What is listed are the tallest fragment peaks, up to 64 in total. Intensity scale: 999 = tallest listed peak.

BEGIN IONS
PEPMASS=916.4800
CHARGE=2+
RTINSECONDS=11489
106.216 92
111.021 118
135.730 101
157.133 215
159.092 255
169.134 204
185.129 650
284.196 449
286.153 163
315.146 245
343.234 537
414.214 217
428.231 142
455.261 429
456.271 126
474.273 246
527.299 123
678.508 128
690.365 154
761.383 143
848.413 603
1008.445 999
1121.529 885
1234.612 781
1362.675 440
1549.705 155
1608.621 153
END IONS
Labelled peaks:
  343.234 y3
  474.273 y4
  761.383 y7
  848.413 y8
  1008.445 y9
  1121.529 y10
  1234.612 y11
  1362.675 y12
  185.129 b2
  284.196 b3
  157.133 a2
  286.153 internal-VW
  315.146 internal-WQ
  414.214 internal-VWQ
  428.231 internal-WQL
  527.299 internal-IVWQ
  159.092 immonium W
Proposed sequence: AIVWQLLC[+57.0215]SATDMPVK
Estimated probability: 0.99
Modified residues: carbamidomethylation on C8 | Chemical formula: C82H134N20O23S2 | Monoisotopic mass: 1830.9372 Da | Precursor mass error: +4.5 ppm | Bond coverage: 10 of 15 | From protein: EVI5-like protein (EVI5L, Q96CN4)

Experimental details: Sample: Homo sapiens. Sample details: strain: MCF7; material: cell line. Enzyme: trypsin. MS/MS fragmentation: HCD.